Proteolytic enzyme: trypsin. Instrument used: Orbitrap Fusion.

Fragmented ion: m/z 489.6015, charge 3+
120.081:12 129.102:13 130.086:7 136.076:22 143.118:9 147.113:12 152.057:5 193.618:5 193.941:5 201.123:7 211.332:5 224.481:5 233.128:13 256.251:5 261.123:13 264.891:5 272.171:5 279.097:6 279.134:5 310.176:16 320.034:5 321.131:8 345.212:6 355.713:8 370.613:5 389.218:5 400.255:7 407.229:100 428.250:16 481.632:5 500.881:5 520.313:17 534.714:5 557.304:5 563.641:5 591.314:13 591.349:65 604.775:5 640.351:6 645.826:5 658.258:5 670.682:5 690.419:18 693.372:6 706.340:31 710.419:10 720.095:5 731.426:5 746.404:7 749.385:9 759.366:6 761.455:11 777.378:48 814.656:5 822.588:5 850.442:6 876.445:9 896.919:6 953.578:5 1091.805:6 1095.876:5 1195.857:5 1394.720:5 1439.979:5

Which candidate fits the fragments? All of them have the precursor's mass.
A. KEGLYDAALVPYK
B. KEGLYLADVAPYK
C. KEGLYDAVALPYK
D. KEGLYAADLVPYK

C, peptide KEGLYDAVALPYK. Matches among the b and y ions: 9 for A, 5 for B, 12 for C and 5 for D.

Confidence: 99%
Annotation: y1 +K at 147.113, y2 +Y at 310.176, y3 +P at 407.229, y4 +L at 520.313, y5 +A at 591.349, y6 +V at 690.419, y7 +A at 761.455, b4 at 428.250, b5 +Y at 591.314, b6 +D at 706.340, b7 +A at 777.378, b8 +V at 876.445, y1-H2O at 129.102, y1-NH3 at 130.086, y3-H2O at 389.218, b7-H2O at 759.366, a4 at 400.255, a7 at 749.385, internal PY-CO at 233.128, internal PY at 261.123, internal YD at 279.097, immonium Y at 136.076